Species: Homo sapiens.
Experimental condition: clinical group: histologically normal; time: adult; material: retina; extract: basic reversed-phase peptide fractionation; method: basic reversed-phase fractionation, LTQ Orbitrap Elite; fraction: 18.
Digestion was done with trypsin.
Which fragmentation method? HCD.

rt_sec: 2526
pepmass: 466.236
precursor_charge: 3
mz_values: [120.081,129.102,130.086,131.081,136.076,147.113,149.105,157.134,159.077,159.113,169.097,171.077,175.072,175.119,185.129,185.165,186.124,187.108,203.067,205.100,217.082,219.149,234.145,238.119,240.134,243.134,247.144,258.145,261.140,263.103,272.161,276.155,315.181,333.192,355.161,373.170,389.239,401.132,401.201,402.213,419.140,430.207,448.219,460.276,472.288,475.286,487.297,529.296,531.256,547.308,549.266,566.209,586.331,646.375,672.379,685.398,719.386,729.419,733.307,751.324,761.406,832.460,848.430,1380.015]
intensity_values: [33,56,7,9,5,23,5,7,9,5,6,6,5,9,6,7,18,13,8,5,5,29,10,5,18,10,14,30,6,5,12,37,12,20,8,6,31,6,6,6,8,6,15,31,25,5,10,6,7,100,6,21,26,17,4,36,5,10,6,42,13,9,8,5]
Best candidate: GKFN(deam)TSDVSAIEK [99%]
Modifications: deamidation on N4 | Theoretical neutral mass: 1395.6882 Da | Explained intensity: 69% | Bond coverage: 11 of 12 | From protein: Hexokinase-1 (HK1, P19367) | Location: 332-344 | Taxon: Homo sapiens | Neutral mass: 1395.686 Da | Residues the ladder does not order: G1-K2
Peak annotations: 547.308 -> y5, 129.102 -> y1-H2O, 751.324 -> b7, 276.155 -> y2, 120.081 -> immonium F, 389.239 -> y3, 460.276 -> y4, 258.145 -> y2-H2O, 147.113 -> y1, 333.192 -> b3, 186.124 -> b2, 646.375 -> y6, 448.219 -> b4, 187.108 -> int. VS, 761.406 -> y7, 315.181 -> b3-H2O, 272.161 -> int. SAI, 243.134 -> int. IE, 159.077 -> int. SA, 131.081 -> int. SA-CO, 848.430 -> y8, 419.140 -> int. N(deam)TSD, 203.067 -> int. SD, 130.086 -> y1-NH3, 157.134 -> int. AI-CO, 531.256 -> b5-H2O, 185.129 -> int. AI, 430.207 -> b4-H2O, 733.307 -> b7-H2O, 169.097 -> b2-NH3, 529.296 -> y5-H2O, 401.201 -> int. SAIE, 373.170 -> int. DVSA, 549.266 -> b5, 159.113 -> int. VS-CO, 217.082 -> int. N(deam)T, 263.103 -> int. FN(deam), 175.072 -> int. SD-CO